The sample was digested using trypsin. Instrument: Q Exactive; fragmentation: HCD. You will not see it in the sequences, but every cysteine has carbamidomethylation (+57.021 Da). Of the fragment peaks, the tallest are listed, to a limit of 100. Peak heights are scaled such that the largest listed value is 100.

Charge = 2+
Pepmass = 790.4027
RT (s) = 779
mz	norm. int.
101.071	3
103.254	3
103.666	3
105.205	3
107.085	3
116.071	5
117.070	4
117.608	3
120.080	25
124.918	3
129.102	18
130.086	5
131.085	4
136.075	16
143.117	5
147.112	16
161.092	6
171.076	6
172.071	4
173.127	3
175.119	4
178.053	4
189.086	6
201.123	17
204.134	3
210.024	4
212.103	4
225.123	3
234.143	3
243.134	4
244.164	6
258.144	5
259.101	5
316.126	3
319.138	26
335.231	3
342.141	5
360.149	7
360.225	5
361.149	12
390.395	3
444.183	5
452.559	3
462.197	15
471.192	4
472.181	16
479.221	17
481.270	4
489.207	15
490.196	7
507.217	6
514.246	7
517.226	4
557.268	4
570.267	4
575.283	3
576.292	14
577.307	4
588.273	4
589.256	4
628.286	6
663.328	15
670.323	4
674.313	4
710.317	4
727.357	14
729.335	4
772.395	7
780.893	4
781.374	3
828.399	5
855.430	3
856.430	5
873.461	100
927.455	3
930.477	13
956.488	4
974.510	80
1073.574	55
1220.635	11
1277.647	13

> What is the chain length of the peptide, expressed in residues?
15 amino acid residues.

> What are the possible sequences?
TSNGFVTPLSTDNVK
Match probability: 99%

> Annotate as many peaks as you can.
120.08 = immonium F | 129.10 = y1-H2O | 130.09 = y1-NH3 | 147.11 = y1 | 161.09 = a2 | 171.08 = b2-H2O | 172.07 = internal-NG | 173.13 = internal-VT-CO | 189.09 = b2 | 201.12 = internal-VT | 259.10 = internal-SNG | 319.14 = internal-NGF | 342.14 = b4-H2O | 360.15 = b4 | 360.23 = y3 | 479.22 = a5 | 489.21 = b5-H2O | 490.20 = b5-NH3 | 507.22 = b5 | 514.25 = internal-PLSTD | 576.29 = y5 | 588.27 = b6-H2O | 589.26 = b6-NH3 | 628.29 = internal-PLSTDN | 663.33 = y6 | 856.43 = y8-NH3 | 873.46 = y8 | 956.49 = y9-H2O | 974.51 = y9 | 1073.57 = y10 | 1220.64 = y11